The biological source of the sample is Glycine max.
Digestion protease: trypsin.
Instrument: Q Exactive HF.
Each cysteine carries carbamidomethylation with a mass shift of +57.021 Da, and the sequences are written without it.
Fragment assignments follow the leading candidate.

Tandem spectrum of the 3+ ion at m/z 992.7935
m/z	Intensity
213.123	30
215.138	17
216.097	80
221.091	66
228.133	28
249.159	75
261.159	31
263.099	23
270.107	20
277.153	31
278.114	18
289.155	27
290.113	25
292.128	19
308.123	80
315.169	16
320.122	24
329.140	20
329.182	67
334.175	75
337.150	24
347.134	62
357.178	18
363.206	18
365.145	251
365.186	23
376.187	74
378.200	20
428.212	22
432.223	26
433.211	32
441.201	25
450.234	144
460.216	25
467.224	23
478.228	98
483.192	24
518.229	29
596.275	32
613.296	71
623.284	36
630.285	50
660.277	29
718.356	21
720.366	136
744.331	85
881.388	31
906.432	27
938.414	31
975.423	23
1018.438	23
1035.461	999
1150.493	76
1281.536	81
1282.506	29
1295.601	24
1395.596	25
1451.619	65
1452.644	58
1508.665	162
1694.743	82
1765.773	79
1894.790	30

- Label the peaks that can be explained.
  467.224	y3 +YER
630.285	y4 +Y
744.331	y5 +N
881.388	y6 +H
441.201	y6++
938.414	y7 +G
1035.461	y8 +P
518.229	y8++
1150.493	y9 +D
1281.536	y10 +M
1451.619	y12 +GL
1508.665	y13 +G
1694.743	y14 +W
1765.773	y15 +A
1894.790	y16 +E
308.123	b3 +SGY
365.145	b4 +G
478.228	b5 +I
1018.438	y8-NH3
290.113	b3-H2O
347.134	b4-H2O
460.216	b5-H2O
623.284	b6-H2O
337.150	a4
450.234	a5
215.138	internal IT
216.097	internal TN
221.091	internal GY
228.133	internal NL
249.159	internal IY-CO
270.107	internal DPG
277.153	internal IY
278.114	internal NY
329.182	internal ITN
334.175	internal YGI
357.178	internal NLE
378.200	internal YIT
428.212	internal NLEA

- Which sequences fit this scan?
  {"SGYGIYITNLEAWGGLMDPGHNYYER": "very strong"}

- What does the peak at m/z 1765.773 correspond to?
  m/z 1765.773, ion y15, the last 15 residues (AWGGLMDPGHNYYER), charge 1+.

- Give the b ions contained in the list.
  b3, b4 and b5.

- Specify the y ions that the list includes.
  y3, y4, y5, y6, y7, y8, y9, y10, y12, y13, y14, y15 and y16.

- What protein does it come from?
  PLAT domain-containing protein (LOC100793024, I1LNL7), residues 53 to 78; number of other genes with the same peptide: 1.